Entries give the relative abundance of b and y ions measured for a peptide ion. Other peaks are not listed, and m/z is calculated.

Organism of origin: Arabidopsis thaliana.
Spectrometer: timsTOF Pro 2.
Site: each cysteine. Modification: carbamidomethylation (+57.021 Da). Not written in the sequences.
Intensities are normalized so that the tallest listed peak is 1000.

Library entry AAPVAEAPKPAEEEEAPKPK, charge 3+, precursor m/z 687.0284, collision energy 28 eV
[410.240,320] <b5>, [469.313,320] <y4>, [540.350,260] <y5>, [610.320,220] <b7>, [612.809,588] <y11^2>, [725.383,592] <y13^2>, [825.423,168] <y15^2>, [860.941,1000] <y16^2>,
[910.475,152] <y17^2>, [959.002,428] <y18^2>, [1003.557,36] <b11>

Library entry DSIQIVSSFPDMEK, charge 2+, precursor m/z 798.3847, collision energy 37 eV
[444.209,819] <b4>, [557.293,1000] <b5>, [619.276,549] <y5>, [656.361,382] <b6>, [766.344,660] <y6>, [853.376,715] <y7>, [940.408,535] <y8>, [1039.476,653] <y9>,
[1152.561,438] <y10>, [1280.619,444] <y11>

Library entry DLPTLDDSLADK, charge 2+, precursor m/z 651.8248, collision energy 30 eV
[333.177,708] <y3>, [427.219,810] <b4>, [533.293,1000] <y5>, [648.320,272] <y6>, [763.347,782] <y7>, [876.431,367] <y8>, [970.473,313] <b9>, [977.479,789] <y9>,
[1074.531,483] <y10>

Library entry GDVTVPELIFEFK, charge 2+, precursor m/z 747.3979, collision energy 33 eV
[373.172,183] <b4>, [472.240,332] <b5>, [570.292,216] <y4>, [796.460,340] <y6>, [925.503,127] <y7>, [1022.556,1000] <y8>, [1121.624,228] <y9>

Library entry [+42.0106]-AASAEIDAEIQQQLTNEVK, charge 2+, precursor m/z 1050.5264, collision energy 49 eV
[375.224,724] <y3>, [472.204,589] <b5>, [489.267,374] <y4>, [585.288,1000] <b6>, [590.314,61] <y5>, [700.315,528] <b7>, [703.398,718] <y6>, [771.352,718] <b8>,
[831.457,503] <y7>, [900.395,546] <b9>, [959.516,570] <y8>, [1013.479,178] <b10>, [1087.574,454] <y9>, [1200.658,313] <y10>, [1329.701,117] <y11>, [1400.738,294] <y12>,
[1510.738,331] <b14>, [1628.849,221] <y14>

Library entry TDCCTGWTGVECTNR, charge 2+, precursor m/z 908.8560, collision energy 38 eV
[377.113,240] <b3>, [390.210,497] <y3>, [537.143,785] <b4>, [638.191,1000] <b5>, [679.283,683] <y5>, [695.212,407] <b6>, [778.351,736] <y6>, [835.373,485] <y7>,
[881.292,54] <b7>, [936.420,641] <y8>, [982.339,922] <b8>, [1122.500,198] <y9>, [1179.521,341] <y10>, [1280.569,234] <y11>, [1440.599,66] <y12>

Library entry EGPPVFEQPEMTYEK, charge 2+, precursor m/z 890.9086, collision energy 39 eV
[381.177,413] <b4>, [480.245,457] <b5>, [540.266,282] <y4>, [627.314,227] <b6>, [671.307,312] <y5>, [756.356,320] <b7>, [884.415,349] <b8>, [897.402,1000] <y7>,
[1025.461,260] <y8>, [1154.503,405] <y9>, [1301.572,182] <y10>, [1400.640,149] <y11>, [1497.693,152] <y12>

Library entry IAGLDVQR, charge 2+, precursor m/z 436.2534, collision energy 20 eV
[242.150,762] <b3>, [402.246,615] <y3>, [517.273,172] <y4>, [630.357,721] <y5>, [687.378,1000] <y6>, [758.416,803] <y7>

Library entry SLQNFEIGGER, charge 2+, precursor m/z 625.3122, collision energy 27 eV
[418.204,1000] <y4>, [443.225,961] <b4>, [531.289,945] <y5>, [590.293,539] <b5>, [660.331,273] <y6>, [719.336,594] <b6>, [807.400,680] <y7>, [832.420,422] <b7>,
[921.442,938] <y8>, [1049.501,719] <y9>

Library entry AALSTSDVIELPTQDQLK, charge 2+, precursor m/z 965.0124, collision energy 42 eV
[503.282,606] <y4>, [631.341,1000] <y5>, [646.304,628] <b7>, [745.373,547] <b8>, [829.441,898] <y7>, [858.457,555] <b9>, [942.525,503] <y8>, [1071.568,606] <y9>,
[1100.583,263] <b11>, [1184.652,204] <y10>, [1283.721,927] <y11>, [1398.747,635] <y12>